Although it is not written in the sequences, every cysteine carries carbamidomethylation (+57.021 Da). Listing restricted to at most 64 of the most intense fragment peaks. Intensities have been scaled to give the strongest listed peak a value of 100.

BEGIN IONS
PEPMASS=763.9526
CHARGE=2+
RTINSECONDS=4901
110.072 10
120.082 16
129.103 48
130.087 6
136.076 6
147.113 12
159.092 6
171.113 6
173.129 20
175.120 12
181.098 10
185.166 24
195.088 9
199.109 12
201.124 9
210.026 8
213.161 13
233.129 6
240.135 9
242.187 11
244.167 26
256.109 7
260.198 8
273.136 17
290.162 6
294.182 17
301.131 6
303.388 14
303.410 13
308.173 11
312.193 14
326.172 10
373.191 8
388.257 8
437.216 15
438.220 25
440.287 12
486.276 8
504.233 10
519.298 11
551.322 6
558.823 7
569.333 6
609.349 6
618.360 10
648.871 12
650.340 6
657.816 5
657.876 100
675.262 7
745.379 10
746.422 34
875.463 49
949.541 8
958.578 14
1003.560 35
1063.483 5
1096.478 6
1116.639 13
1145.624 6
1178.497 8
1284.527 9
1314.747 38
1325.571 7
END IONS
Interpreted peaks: 175.120: y1 | 618.360: y6 | 746.422: y8 | 875.463: y9 | 1003.560: y10 | 1116.639: y11 | 558.823: y11^2 | 609.349: y12^2 | 1314.747: y13 | 657.876: y13^2 | 213.161: b2 | 648.871: y13-18^2 | 949.541: b10-17 | 185.166: a2 | 294.182: internal PTL-18 | 312.193: internal PTL | 440.287: internal PTLK | 569.333: internal PTLKE
Call: IVPTLKEGAGVVTSR - confident
Formula: C67H119N19O21; Theoretical neutral mass: 1525.8828 Da; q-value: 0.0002; Protein: GM14349p (anon-WO0153538.36, Q9VAC1); Position in protein: 409-423; Protein's organism: Drosophila melanogaster

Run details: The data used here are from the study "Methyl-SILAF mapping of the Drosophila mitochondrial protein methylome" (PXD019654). Source organism: Drosophila melanogaster. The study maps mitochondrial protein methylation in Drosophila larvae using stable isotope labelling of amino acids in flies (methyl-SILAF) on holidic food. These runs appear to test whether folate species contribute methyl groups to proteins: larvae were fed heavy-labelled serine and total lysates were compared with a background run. Protease used: trypsin. Fragmentation technique: HCD.